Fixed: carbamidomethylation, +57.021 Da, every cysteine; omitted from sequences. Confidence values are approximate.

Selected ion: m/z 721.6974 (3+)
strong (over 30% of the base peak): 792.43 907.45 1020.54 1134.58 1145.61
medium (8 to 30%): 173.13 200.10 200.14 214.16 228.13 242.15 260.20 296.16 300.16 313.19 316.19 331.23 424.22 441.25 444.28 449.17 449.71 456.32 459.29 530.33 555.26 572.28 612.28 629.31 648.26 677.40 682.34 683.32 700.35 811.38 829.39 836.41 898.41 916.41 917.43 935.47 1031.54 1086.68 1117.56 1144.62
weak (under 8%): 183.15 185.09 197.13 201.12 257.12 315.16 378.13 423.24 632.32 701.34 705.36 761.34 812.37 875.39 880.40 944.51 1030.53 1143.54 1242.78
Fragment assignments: 173.13 (internal SL-CO) | 200.10 (internal AQ) | 200.14 (internal LN-CO) | 201.12 (internal SL) | 214.16 (a2) | 228.13 (internal LN) | 242.15 (b2) | 260.20 (y2) | 296.16 (b3-NH3) | 313.19 (b3) | 331.23 (y3) | 378.13 (internal DDF) | 423.24 (b4-H2O) | 424.22 (b4-NH3) | 441.25 (b4) | 449.17 (internal DDFA) | 459.29 (y4) | 530.33 (y5) | 555.26 (b5-NH3) | 572.28 (b5) | 612.28 (b6-NH3) | 629.31 (b6) | 677.40 (y6) | 682.34 (b7-H2O) | 683.32 (b7-NH3) | 700.35 (b7) | 792.43 (y7) | 811.38 (b8-H2O) | 812.37 (b8-NH3) | 829.39 (b8) | 898.41 (b9-H2O) | 907.45 (y8) | 916.41 (b9) | 917.43 (y17-NH3++) | 1020.54 (y9) | 1117.56 (y10-NH3) | 1134.58 (y10) | 1143.54 (b11)
Candidate: QLAQMGAESLNIDDFAQAIK
Confidence: almost certain, 99%
PTMs: none
Chemical formula: C93H151N25O32S
Precursor error: +1.2 ppm
Explained intensity: 70%
Protein: Peptidyl-prolyl cis-trans isomerase (fklB, D8DZT3)
Protein positions: 15-34
Taxon: Segatella baroniae
Neutral mass: 2162.070 Da
Residues the ladder does not order: Q1-L2, I19-K20

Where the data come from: organism=Segatella baroniae B14. Sample details: strain: B14; material: cells; medium: M2-B. Digestion enzyme: trypsin. Acquisition details: instrument Q Exactive HF, fragmentation HCD.